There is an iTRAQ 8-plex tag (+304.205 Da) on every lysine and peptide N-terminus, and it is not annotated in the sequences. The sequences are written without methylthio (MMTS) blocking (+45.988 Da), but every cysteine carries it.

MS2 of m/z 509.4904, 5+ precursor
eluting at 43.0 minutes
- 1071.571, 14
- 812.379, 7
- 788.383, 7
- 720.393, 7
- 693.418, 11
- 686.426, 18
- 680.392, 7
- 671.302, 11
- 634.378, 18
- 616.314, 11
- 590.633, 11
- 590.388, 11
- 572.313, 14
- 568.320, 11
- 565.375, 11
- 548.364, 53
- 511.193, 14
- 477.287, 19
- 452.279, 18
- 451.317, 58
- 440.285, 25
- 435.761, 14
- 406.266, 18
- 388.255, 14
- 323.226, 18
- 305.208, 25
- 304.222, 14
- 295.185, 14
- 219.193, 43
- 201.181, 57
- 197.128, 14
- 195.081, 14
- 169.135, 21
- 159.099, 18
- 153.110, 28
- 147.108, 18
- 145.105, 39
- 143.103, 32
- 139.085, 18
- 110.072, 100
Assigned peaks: y(1) +K (451.317), y(2) +P (548.364), y(9)(2+) (680.392), b(3)(2+) +RGA (295.185), b(4) +P (686.426), b(6)(2+) +PS (435.761), b(8) +SN (1071.571), b(14)(3+) (590.633), H immonium (110.072)
Sequence: RGAPPSSNIEDFHGLLPK
Posterior probability: 90%
Molecular formula: C100[13C]14H183N31[15N]2O32 | Error: +1.5 ppm | Protein match: Matrin-3 (MATR3, P43243) | Location: 270-287 | Organism: Homo sapiens | Measured neutral mass: 2542.416 Da | Stretches of unproven order: R1-A3, P5-S6, S7-N8, E10-G14

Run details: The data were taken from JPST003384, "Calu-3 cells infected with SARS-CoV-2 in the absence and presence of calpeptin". The biological material was derived from Homo sapiens. Recorded for this sample: strain: Calu-3; material: cells. Proteins were proteolysed with trypsin. The instrument used was TripleTOF 5600.